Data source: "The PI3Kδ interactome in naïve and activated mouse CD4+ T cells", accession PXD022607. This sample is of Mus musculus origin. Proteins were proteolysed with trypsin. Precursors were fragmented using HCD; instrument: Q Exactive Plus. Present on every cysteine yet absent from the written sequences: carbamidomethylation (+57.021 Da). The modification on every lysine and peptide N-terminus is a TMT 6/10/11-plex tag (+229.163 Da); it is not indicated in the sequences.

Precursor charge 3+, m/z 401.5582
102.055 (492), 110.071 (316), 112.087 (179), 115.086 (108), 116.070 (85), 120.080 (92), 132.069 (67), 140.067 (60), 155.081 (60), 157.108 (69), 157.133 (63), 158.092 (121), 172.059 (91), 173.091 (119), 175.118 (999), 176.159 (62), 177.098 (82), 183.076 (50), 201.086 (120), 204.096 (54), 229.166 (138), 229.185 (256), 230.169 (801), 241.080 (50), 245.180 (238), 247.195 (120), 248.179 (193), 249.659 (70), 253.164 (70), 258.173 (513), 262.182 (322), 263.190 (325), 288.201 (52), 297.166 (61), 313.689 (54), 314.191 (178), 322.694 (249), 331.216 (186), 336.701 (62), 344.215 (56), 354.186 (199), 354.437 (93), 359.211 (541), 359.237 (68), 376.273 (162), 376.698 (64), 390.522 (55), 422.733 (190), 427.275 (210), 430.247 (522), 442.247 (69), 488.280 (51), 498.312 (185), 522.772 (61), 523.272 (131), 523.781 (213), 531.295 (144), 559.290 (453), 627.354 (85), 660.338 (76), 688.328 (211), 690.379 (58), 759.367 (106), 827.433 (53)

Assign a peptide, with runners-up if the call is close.
EAEEALRR (high)

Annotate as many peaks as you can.
175.12 -> y1, 331.22 -> y2, 258.17 -> y4++, 322.69 -> y5++, 422.73 -> y7++, 359.21 -> b1, 430.25 -> b2, 559.29 -> b3, 688.33 -> b4, 759.37 -> b5, 157.11 -> y1-H2O, 158.09 -> y1-NH3, 314.19 -> y2-NH3, 427.28 -> y3-NH3, 498.31 -> y4-NH3, 249.66 -> y4-NH3++, 627.35 -> y5-NH3, 313.69 -> y5-H2O++, 827.43 -> y7-NH3, 531.30 -> a3, 660.34 -> a4, 173.09 -> int(AE-CO), 183.08 -> int(AE-H2O), 201.09 -> int(AE), 102.06 -> imm. E, 112.09 -> imm. R-NH3, 230.17 -> cleaved tag